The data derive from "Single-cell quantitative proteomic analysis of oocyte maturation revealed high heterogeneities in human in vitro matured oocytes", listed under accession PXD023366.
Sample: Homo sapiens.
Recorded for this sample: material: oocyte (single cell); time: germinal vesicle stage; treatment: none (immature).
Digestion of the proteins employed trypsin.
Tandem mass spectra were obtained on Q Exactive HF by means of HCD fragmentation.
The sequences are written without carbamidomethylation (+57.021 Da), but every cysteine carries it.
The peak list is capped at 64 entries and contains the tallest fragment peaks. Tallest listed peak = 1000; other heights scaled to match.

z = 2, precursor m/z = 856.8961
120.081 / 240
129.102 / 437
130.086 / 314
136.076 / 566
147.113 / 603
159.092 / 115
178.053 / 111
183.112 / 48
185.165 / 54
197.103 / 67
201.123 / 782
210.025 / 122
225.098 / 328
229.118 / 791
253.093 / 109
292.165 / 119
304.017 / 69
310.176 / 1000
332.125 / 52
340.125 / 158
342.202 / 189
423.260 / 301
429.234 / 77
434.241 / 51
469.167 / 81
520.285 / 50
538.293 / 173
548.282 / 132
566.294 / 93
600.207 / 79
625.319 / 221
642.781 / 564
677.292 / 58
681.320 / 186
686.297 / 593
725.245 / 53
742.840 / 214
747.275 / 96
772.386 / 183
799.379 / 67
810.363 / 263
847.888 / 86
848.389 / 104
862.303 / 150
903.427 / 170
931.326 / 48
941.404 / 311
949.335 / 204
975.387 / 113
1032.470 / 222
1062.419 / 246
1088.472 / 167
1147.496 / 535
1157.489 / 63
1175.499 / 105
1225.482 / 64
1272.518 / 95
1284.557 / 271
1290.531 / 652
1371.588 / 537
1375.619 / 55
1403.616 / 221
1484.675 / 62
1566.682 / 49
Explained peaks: 147.113 y1 +K, 310.176 y2 +Y, 423.260 y3 +I, 625.319 y5 +SD, 772.386 y6 +F, 903.427 y7 +M, 1032.470 y8 +E, 1147.496 y9 +D, 1284.557 y10 +H, 642.781 y10++, 1371.588 y11 +S, 686.297 y11++, 1484.675 y12 +I, 742.840 y12++, 799.379 y13++ +L, 229.118 b2 +DL, 342.202 b3 +I, 429.234 b4 +S, 566.294 b5 +H, 681.320 b6 +D, 810.363 b7 +E, 941.404 b8 +M, 1088.472 b9 +F, 1175.499 b10 +S, 1290.531 b11 +D, 1403.616 b12 +I, 1566.682 b13 +Y, 129.102 y1-H2O, 130.086 y1-NH3, 292.165 y2-H2O, 677.292 y11-H2O++, 548.282 b5-H2O, 1157.489 b10-H2O, 1272.518 b11-H2O, 201.123 a2, 1375.619 a12, 847.888 p-H2O++, 848.389 p-NH3++, 197.103 internal SH-CO, 225.098 internal SH, 253.093 internal HD, 340.125 internal SHD, 469.167 internal SHDE, 120.081 imm(F), 136.076 imm(Y)
Candidate sequences:
#1 DLISHDEMFSDIYK | 0.99
Modifications: none
Calculated mass: 1711.7763 Da
Backbone bonds with an ion: 13 of 13
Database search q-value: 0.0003
Organism: Homo sapiens
Measured neutral mass: 1711.778 Da
Residues whose order the peaks leave open: none